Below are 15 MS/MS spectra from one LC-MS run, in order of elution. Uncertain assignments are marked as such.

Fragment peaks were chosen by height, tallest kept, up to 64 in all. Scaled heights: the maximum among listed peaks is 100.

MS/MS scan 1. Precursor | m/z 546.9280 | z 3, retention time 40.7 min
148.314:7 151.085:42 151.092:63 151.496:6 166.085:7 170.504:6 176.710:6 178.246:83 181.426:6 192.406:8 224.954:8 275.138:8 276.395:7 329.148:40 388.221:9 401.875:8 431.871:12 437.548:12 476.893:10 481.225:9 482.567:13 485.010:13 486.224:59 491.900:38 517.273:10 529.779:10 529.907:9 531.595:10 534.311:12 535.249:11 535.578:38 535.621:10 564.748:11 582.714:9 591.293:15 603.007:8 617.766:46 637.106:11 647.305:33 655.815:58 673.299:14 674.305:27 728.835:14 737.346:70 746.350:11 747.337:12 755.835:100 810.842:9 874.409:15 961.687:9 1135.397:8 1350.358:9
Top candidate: KYLPYNHQHEYF (confidence 99%)
Formula: C79H103N19O20
Bond coverage: 6 of 11
Taxon: Homo sapiens
Peak assignments: y1 at 166.085; b2-NH3 at 275.138; y2 at 329.148; b3-NH3 at 388.221; b9++ at 591.293; y9++ at 617.766; b10-NH3++ at 647.305; b10++ at 655.815; y10++ at 674.305; b11-NH3++ at 728.835; b11++ at 737.346; y11++ at 755.835

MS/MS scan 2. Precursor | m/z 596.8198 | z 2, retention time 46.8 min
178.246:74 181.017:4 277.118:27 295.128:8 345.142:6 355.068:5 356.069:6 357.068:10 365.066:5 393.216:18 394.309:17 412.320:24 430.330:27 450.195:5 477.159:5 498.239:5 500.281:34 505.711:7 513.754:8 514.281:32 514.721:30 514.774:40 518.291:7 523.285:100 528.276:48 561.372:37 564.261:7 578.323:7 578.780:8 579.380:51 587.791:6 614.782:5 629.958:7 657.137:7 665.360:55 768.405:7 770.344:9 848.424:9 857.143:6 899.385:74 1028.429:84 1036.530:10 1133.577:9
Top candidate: RELETRLEF (confidence 99%)
Formula: C52H85N15O17
Bond coverage: 5 of 8
Taxon: Homo sapiens
Peak assignments: y2-H2O at 277.118; y2 at 295.128; b6++ at 393.216; a4 at 500.281; b8++ at 514.281; b4 at 528.276; y5 at 665.360; b6-NH3 at 768.405; y8 at 1036.530

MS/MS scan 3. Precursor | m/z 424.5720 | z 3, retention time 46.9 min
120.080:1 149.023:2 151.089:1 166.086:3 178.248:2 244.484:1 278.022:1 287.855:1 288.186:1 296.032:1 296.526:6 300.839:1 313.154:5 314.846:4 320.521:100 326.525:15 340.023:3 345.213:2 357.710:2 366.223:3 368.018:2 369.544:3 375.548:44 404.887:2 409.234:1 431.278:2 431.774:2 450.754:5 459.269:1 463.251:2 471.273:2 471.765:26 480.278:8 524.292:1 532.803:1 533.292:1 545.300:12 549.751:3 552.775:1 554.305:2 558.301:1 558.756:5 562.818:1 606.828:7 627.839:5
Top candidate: RYVRRLDFF (confidence 99%)
Formula: C60H90N18O13
Bond coverage: 4 of 8
Peak assignments: imm(F) at 120.080; y1 at 166.086; y2 at 313.154; b5-NH3++ at 357.710; b5++ at 366.223; b7-H2O++ at 471.273; b7-NH3++ at 471.765; b7++ at 480.278; b8-NH3++ at 545.300; y8++ at 558.301

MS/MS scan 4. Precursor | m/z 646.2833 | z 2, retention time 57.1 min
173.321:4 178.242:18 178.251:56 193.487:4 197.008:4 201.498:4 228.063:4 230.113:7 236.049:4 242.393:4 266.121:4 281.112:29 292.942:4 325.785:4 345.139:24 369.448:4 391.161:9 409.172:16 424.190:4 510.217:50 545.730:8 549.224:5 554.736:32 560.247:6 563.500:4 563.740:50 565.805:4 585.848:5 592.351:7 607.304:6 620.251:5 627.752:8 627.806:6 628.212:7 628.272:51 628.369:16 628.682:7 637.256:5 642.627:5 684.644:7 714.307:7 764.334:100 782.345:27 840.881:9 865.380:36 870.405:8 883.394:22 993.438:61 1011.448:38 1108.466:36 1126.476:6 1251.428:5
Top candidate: EEYRGFTQDF (confidence 99%)
Formula: C58H78N14O20
Bond coverage: 6 of 9
Taxon: Homo sapiens
Peak assignments: internal-TQ at 230.113; y2 at 281.112; internal-TQD at 345.139; y3-H2O at 391.161; y3 at 409.172; y4 at 510.217; b9-H2O++ at 554.736; b4-H2O at 560.247; b9++ at 563.740; y6 at 714.307; b6-H2O at 764.334; b6 at 782.345; b7-H2O at 865.380; y7 at 870.405; b7 at 883.394; b8-H2O at 993.438; b8 at 1011.448; b9-H2O at 1108.466; b9 at 1126.476

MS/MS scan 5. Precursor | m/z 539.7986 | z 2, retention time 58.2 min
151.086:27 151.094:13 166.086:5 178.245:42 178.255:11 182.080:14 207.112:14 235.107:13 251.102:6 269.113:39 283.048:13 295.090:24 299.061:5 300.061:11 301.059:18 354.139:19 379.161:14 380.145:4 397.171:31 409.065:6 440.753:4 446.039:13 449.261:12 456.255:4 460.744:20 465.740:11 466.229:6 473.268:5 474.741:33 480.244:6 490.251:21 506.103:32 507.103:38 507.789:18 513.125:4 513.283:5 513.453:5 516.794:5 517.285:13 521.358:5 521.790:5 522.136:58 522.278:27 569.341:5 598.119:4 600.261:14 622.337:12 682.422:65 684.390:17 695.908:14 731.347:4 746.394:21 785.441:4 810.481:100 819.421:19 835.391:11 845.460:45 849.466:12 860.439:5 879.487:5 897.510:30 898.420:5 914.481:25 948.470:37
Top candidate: GEIRLLQSY (confidence 99%)
Formula: C48H79N13O15
Bond coverage: 5 of 8
Taxon: Homo sapiens
Peak assignments: y1 at 182.080; y2-H2O at 251.102; y2 at 269.113; y3-H2O at 379.161; y3-NH3 at 380.145; y3 at 397.171; b8++ at 449.261; b4 at 456.255; b5 at 569.341; b6 at 682.422; b7 at 810.481; b8 at 897.510
Probable co-eluting peptide: AYVDKLEEL, 2+, precursor 540.29. Ions: b2 at 235.107; y6 at 746.394; b7 at 819.421; y7 at 845.460; b8 at 948.470

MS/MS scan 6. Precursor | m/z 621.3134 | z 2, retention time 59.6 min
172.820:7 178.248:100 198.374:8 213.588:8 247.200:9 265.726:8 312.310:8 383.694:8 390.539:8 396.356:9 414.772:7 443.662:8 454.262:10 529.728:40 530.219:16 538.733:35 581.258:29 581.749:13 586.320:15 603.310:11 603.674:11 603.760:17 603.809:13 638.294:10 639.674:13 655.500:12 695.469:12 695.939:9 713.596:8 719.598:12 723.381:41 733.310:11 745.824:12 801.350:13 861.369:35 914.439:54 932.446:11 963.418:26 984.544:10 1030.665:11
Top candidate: EEFIHYLKY (confidence 90%)
Formula: C61H84N12O16
Bond coverage: 3 of 8
Taxon: Homo sapiens
Peak assignments: y4 at 586.320; b5-H2O at 638.294; y5 at 723.381; b6-H2O at 801.350; b7-H2O at 914.439; b7 at 932.446

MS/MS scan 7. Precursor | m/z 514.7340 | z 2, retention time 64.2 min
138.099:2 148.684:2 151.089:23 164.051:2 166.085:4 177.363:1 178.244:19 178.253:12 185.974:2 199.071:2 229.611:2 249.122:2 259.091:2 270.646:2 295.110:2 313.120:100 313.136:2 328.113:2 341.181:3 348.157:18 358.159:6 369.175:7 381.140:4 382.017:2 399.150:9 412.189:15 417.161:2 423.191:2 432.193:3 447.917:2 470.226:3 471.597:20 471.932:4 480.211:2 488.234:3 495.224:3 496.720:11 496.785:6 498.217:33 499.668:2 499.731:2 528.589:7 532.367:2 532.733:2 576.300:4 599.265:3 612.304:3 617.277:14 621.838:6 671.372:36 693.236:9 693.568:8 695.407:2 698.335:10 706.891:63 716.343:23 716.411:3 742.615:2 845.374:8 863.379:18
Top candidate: EESAVTVM[+15.9949]F (confidence 99%)
Formula: C44H69N9O17S
Bond coverage: 5 of 8
Taxon: Homo sapiens
Peak assignments: y1 at 166.085; y2-CH4SO at 249.122; b2 at 259.091; y2-H2O at 295.110; y2 at 313.120; b3-H2O at 328.113; internal-TVM[+15.9949] at 348.157; b4-H2O at 399.150; y3 at 412.189; b4 at 417.161; y4-H2O at 495.224; b5-H2O at 498.217; b6-H2O at 599.265; y5 at 612.304; b6 at 617.277; b7-H2O at 698.335; b7 at 716.343; b8-H2O at 845.374; b8 at 863.379

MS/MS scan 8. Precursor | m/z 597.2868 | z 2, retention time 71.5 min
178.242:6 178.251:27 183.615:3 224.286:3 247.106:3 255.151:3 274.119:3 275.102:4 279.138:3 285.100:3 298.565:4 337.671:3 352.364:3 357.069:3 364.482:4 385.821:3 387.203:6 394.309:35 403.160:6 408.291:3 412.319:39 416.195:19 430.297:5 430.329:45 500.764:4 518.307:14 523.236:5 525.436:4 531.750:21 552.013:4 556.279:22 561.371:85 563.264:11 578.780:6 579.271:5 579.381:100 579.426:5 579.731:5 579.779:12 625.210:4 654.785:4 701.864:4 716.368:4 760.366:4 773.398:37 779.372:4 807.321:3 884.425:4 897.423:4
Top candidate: QYEPLFHM[+15.9949]L (confidence 99%)
Formula: C56H80N12O15S
Bond coverage: 4 of 8
Taxon: Homo sapiens
Peak assignments: b2-H2O at 274.119; b2-NH3 at 275.102; y2 at 279.138; y6++ at 387.203; b3-H2O at 403.160; y3 at 416.195; y4 at 563.264; b6-H2O at 760.366; y6 at 773.398; y7-H2O at 884.425; b7-H2O at 897.423

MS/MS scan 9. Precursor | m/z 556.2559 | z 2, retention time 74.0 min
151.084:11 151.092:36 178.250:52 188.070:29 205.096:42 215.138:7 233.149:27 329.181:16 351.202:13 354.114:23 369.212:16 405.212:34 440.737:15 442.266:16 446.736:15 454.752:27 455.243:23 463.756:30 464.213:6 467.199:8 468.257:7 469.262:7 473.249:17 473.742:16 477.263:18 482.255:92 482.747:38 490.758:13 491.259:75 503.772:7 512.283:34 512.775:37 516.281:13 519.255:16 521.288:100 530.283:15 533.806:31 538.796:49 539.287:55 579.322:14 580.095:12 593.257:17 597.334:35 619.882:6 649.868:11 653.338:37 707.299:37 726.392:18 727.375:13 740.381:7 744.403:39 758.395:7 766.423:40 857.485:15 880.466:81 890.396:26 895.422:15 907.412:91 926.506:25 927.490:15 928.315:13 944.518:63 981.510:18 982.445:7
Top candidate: TESQFNSIW (confidence 90%)
Formula: C50H70N12O17
Bond coverage: 3 of 8
Taxon: Homo sapiens
Peak assignments: y1 at 205.096; y3 at 405.212; y4 at 519.255; b5 at 593.257; b6 at 707.299; b8-NH3 at 890.396; b8 at 907.412
Probable co-eluting peptide: APSLFHLNTL, 2+, precursor 556.81. Ions: y2 at 233.149; b4 at 369.212; b5 at 516.281; y5 at 597.334; b6 at 653.338; y6 at 744.403; b7 at 766.423; y7 at 857.485; b8 at 880.466; y8 at 944.518; b9 at 981.510

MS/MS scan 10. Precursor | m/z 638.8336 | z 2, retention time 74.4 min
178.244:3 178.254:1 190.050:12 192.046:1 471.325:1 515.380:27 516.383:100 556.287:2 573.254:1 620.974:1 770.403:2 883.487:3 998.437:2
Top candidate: VPIVDVM[+15.9949]INDF-[-0.9840] (confidence 60%)
Peak assignments: b7 at 770.403; b8 at 883.487

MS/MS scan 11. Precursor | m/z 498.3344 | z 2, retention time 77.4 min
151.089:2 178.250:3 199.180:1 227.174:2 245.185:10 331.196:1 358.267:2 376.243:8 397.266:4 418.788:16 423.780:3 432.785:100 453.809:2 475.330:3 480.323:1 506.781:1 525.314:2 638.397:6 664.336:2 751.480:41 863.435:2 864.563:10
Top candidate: APRTVLLLL (confidence 65%) / APRSLLLLL (confidence 25%)
Peak assignments (top candidate): y2-H2O at 227.174; y2 at 245.185; y3 at 358.267; b7++ at 376.243; b8-H2O++ at 423.780; b8++ at 432.785; y8-H2O++ at 453.809; b5 at 525.314; b6 at 638.397; b7 at 751.480; b8 at 864.563

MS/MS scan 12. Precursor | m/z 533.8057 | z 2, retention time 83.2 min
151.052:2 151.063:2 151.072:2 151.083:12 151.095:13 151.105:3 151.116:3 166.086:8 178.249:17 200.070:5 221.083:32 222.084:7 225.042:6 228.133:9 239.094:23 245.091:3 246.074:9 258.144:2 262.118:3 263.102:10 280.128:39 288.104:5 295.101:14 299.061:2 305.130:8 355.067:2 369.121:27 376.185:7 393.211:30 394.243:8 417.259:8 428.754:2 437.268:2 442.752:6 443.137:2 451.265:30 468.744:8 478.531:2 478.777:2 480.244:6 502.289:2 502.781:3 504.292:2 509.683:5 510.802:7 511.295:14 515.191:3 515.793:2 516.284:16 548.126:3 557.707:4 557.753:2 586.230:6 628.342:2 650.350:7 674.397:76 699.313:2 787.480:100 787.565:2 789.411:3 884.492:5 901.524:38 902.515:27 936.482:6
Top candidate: RFLSGIINF (confidence 99%)
Formula: C51H79N13O12
Bond coverage: 5 of 8
Taxon: Homo sapiens
Peak assignments: y1 at 166.086; internal-IN at 228.133; internal-LSG at 258.144; y2-H2O at 262.118; y2-NH3 at 263.102; y2 at 280.128; y3-NH3 at 376.185; y3 at 393.211; b7++ at 394.243; b3 at 417.259; b8-NH3++ at 442.752; b8++ at 451.265; b4 at 504.292; y6 at 650.350; b6 at 674.397; b7 at 787.480; b8-NH3 at 884.492; b8 at 901.524

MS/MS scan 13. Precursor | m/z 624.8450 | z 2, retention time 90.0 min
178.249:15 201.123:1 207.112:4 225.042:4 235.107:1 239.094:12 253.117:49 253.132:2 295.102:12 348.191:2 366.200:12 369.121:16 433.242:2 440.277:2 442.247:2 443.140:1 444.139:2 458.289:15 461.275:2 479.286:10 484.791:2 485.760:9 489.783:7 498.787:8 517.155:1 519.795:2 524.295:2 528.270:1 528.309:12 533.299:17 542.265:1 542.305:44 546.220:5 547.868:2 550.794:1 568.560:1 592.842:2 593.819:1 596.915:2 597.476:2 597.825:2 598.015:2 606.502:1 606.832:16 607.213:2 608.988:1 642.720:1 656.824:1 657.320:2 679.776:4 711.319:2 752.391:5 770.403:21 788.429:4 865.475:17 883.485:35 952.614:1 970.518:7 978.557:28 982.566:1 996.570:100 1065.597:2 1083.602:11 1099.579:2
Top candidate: EEIREILLSF (confidence 99%)
Formula: C57H93N13O18
Bond coverage: 5 of 9
Taxon: Homo sapiens
Peak assignments: internal-LS at 201.123; y2-H2O at 235.107; y2 at 253.117; y3-H2O at 348.191; y3 at 366.200; b7-H2O++ at 433.242; b7++ at 442.247; y4-H2O at 461.275; y4 at 479.286; b8-H2O++ at 489.783; b8++ at 498.787; b9-H2O++ at 533.299; b9++ at 542.305; b5 at 657.320; b6-H2O at 752.391; b6 at 770.403; b7-H2O at 865.475; b7 at 883.485; b8-H2O at 978.557; b8 at 996.570; b9-H2O at 1065.597; b9 at 1083.602

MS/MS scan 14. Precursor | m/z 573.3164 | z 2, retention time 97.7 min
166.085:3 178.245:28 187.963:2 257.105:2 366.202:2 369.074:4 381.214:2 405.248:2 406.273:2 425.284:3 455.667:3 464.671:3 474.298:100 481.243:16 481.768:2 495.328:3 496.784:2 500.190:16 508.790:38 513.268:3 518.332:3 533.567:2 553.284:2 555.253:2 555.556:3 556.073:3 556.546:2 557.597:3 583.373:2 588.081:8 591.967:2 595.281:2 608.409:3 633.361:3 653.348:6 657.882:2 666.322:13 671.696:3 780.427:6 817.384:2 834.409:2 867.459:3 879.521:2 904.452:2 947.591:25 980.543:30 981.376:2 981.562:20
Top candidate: KYILDFSLF (confidence 90%)
Formula: C58H84N10O14
Bond coverage: 6 of 8
Taxon: Homo sapiens
Peak assignments: y1 at 166.085; y3 at 366.202; b3 at 405.248; b8-H2O++ at 481.768; y4 at 513.268; b4 at 518.332; b5 at 633.361; b6 at 780.427; b7 at 867.459; b8 at 980.543

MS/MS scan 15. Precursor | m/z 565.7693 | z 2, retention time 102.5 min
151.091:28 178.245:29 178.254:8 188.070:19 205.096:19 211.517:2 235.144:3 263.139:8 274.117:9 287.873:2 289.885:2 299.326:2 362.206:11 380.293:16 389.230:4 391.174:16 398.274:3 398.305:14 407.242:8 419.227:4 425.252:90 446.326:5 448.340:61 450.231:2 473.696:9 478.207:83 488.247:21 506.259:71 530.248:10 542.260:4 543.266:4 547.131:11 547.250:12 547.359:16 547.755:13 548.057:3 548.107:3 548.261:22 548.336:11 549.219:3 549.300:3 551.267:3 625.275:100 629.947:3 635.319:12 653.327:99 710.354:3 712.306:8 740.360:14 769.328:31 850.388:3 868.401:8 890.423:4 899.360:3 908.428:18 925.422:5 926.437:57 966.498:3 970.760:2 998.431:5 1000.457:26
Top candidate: VYVGSFSWW (confidence 99%)
Formula: C58H71N11O13
Bond coverage: 7 of 8
Taxon: Homo sapiens
Peak assignments: y1 at 205.096; a2 at 235.144; b2 at 263.139; internal-SW at 274.117; b3 at 362.206; y2 at 391.174; b4 at 419.227; y3 at 478.207; b5-H2O at 488.247; b5 at 506.259; y4 at 625.275; b6-H2O at 635.319; b6 at 653.327; y5 at 712.306; b7 at 740.360; y6 at 769.328; y7-H2O at 850.388; y7 at 868.401; b8-H2O at 908.428; b8 at 926.437

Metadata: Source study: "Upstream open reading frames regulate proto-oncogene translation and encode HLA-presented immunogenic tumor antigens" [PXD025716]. The biological material was derived from Homo sapiens. Immunopeptidome study searching for HLA class I ligands derived from upstream open reading frames (uORFs) in malignant and benign tissues to find tumor-associated antigens. This deposit holds only benign CD34-enriched hematopoietic progenitor cells from five donors, each measured in 3 to 5 technical replicate injections. The sample: material: CD34-enriched hematopoietic progenitor cells from mobilized blood; clinical group: benign (no hematological malignancy); extract: HLA class I peptides (W6/32 immunoaffinity); method: nano-LC-MS/MS, Orbitrap Fusion Lumos, CID, positive. Protease digestion: not performed. The spectra were recorded with CID fragmentation.